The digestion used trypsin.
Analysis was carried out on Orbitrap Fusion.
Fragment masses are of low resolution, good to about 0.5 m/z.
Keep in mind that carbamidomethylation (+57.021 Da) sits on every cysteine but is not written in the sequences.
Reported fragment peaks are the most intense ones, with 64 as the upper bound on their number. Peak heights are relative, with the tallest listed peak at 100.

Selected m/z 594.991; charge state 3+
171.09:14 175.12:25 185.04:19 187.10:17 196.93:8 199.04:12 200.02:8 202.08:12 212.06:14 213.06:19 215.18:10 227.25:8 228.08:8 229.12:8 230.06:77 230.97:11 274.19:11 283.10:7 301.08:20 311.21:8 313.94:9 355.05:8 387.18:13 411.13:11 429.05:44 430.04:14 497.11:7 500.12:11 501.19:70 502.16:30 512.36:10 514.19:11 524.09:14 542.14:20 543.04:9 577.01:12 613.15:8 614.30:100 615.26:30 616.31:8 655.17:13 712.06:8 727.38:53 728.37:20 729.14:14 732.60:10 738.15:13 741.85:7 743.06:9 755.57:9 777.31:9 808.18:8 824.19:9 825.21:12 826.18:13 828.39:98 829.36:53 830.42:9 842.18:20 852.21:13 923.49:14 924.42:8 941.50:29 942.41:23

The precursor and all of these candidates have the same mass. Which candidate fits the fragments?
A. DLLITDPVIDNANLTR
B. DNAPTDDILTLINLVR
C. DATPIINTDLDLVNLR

Answer: B
For the b and y ions, the match counts are 3 for A, 14 for B and 9 for C.

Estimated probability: 0.99
Annotated peaks: 175.12 y(1), 202.08 a(2), 230.06 b(2), 274.19 y(2), 283.10 b(3)-H2O, 301.08 b(3), 387.18 y(3), 501.19 y(4), 502.16 y(4) isotope, 614.30 y(5), 615.26 y(5) isotope, 727.38 y(6), 728.37 y(6) isotope, 741.85 y(13)^2, 755.57 b(14)^2, 777.31 y(14)^2, 828.39 y(7), 829.36 y(7) isotope, 842.18 b(8), 941.50 y(8)